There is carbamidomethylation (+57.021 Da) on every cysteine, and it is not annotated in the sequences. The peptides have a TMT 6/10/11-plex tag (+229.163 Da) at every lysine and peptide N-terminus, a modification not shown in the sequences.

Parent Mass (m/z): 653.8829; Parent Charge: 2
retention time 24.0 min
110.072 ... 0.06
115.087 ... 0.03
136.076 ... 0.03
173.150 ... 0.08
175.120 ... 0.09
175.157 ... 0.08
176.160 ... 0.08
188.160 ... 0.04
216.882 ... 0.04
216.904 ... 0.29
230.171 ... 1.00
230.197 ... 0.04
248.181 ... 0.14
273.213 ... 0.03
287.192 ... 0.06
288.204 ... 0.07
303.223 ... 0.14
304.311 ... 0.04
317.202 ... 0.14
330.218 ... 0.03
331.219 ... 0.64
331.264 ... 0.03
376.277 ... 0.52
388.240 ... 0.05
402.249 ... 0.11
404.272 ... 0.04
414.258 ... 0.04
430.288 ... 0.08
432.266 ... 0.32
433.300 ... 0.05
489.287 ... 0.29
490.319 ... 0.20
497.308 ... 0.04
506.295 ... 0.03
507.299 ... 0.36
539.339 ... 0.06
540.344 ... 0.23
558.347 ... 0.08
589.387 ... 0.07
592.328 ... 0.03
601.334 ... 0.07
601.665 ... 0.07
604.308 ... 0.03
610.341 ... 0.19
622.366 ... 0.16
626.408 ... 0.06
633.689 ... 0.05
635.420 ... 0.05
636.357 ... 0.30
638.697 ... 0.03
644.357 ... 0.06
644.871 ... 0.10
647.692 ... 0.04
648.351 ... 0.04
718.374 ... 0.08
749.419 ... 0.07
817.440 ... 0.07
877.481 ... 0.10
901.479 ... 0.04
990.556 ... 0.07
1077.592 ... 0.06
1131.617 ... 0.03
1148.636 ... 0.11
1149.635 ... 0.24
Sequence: SIQCVGGK
Confidence in the match: very strong
Other contenders: nothing close
Mods: only the fixed ones | Elemental formula: C50[13C]8H101N13[15N]2O16S | Precursor mass error: +2.4 ppm | Matched intensity: 36%
Ions assigned: 376.277 -> y1 | 433.300 -> y2 | 490.319 -> y3 | 589.387 -> y4 | 749.419 -> y5 | 877.481 -> y6 | 990.556 -> y7 | 317.202 -> b1 | 430.288 -> b2 | 558.347 -> b3 | 718.374 -> b4 | 817.440 -> b5 | 540.344 -> b3-H2O | 644.871 -> p-H2O++ | 230.171 -> cleaved tag

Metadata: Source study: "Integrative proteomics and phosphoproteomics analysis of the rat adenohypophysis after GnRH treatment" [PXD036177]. Source organism: Rattus norvegicus. Experimental condition: material: adenohypophysis; multiplexed conditions: negative control and GnRH (gonadorelin) treated. Proteins were digested with trypsin. How were the spectra acquired? On Q Exactive HF, using HCD.